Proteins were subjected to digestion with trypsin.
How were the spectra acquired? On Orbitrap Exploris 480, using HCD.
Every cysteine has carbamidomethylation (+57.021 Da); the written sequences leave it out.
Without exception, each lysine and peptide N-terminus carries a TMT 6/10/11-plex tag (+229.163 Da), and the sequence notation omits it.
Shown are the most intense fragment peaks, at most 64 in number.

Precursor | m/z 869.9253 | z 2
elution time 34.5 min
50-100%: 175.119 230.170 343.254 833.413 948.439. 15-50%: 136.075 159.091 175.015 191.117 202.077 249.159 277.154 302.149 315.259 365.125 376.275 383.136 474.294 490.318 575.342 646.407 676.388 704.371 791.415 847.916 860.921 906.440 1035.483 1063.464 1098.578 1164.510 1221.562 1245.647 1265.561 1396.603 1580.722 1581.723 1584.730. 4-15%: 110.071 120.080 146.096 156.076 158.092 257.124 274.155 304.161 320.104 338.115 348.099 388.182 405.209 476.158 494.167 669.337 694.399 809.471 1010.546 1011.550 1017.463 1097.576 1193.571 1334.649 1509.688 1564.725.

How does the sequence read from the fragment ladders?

Precursor at m/z 869.9253 and 2+, hence neutral mass 1737.836 Da.

Reading from the C-terminal end, the y series starts at water plus a proton (19.018):
y1 175.119: +156.101 = R
y2 304.161: +129.042 = E
y3 405.209: +101.048 = T
y5 704.371: +299.162 = a mass that would fit L/I + W
y6 833.413: +129.042 = E
y7 948.439: +115.026 = D
y8 1063.464: +115.025 = possibly D
y9 1164.510: +101.046 = T
y10 1265.561: +101.051 = T
y11 1396.603: +131.042 = M
Delta mass, final y ion to intact peptide (MH+): 342.24 = L/I with the terminal +229.16

Starting from a proton (1.007), the b series reads from the N-terminus:
b1 343.254: +342.247 = L/I with the terminal +229.16
b2 474.294: +131.040 = M
b3 575.342: +101.048 = T
b4 676.388: +101.046 = T
b5 791.415: +115.027 = possibly D
b6 906.440: +115.025 = D
b7 1035.483: +129.043 = E
b8 1221.562: +186.079 = W
b9 1334.649: +113.087 = L/I
b11 1564.725: +230.076 = a mass that would fit E + T
What is left from the last b ion to MH+ less water: 156.11 = R

What the steps support is LMTT[gap 115.027]DEWLTER; they leave the rest open. Read L as L or I.

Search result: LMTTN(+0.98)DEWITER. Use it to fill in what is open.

- N(+0.98): calculated 115.027, observed 115.027
Calculated mass 1737.845 Da; observed 1737.836 Da.

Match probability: 0.99
Ion assignments: 158.092: y1-NH3, 159.091: immonium W, 175.119: y1, 230.170: tag ion, 304.161: y2, 315.259: a1, 343.254: b1, 388.182: y3-NH3, 405.209: y3, 474.294: b2, 575.342: b3, 676.388: b4, 704.371: y5, 791.415: b5, 833.413: y6, 860.921: precursor-H2O++, 906.440: b6, 948.439: y7, 1035.483: b7, 1063.464: y8, 1164.510: y9, 1193.571: a8, 1221.562: b8, 1265.561: y10, 1334.649: b9, 1396.603: y11, 1564.725: b11